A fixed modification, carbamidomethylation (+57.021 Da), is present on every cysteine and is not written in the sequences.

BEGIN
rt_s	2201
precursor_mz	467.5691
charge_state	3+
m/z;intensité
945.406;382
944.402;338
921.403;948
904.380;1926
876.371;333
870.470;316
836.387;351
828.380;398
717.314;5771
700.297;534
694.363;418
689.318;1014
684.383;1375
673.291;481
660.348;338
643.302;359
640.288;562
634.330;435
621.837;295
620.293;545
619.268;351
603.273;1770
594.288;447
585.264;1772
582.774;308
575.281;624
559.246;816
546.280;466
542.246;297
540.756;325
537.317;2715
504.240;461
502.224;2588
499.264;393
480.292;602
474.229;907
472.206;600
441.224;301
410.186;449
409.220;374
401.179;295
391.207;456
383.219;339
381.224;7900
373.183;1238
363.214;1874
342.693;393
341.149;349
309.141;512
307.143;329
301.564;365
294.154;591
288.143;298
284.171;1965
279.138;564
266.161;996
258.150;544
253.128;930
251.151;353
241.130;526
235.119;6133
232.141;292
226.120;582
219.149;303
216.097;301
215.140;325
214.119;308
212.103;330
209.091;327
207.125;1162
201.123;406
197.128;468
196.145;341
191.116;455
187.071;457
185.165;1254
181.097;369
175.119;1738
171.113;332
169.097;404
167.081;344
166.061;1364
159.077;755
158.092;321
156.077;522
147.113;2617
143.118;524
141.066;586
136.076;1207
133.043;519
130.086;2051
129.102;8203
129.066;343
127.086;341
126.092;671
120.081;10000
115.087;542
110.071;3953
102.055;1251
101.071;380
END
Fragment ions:
147.11	y1 +K
284.17	y2 +H
381.22	y3 +P
191.12	y3++
480.29	y4 +V
537.32	y5 +G
684.38	y6 +F
342.69	y6++
373.18	b3 +TRD
502.22	b4 +E
603.27	b5 +T
717.31	b6 +N
921.40	b8 +FG
129.10	y1-H2O
130.09	y1-NH3
266.16	y2-H2O
363.21	y3-H2O
391.21	y7-NH3++
241.13	b2-NH3
585.26	b5-H2O
904.38	b8-NH3
474.23	a4
575.28	a5
689.32	a6
197.13	internal VP
207.13	internal PH-CO
216.10	internal TN
235.12	internal PH
401.18	internal RDE
102.06	imm E
110.07	imm H
120.08	imm F
Candidates:
  TRDETNFGVPHK [0.99]
Mods: none | Chemical formula: C60H93N19O20 | Mass error: +0.7 ppm | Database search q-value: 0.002 | Precursor neutral mass: 1399.685 Da | Cleavage: one end was not made by the enzyme | Residues the ladder does not order: T1-D3

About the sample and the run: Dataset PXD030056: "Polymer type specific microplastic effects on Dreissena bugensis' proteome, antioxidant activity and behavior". The sample was sourced from Dreissena rostriformis bugensis. The sample: material: digestive gland. The peptides result from digestion with trypsin. MS used: Q Exactive HF-X.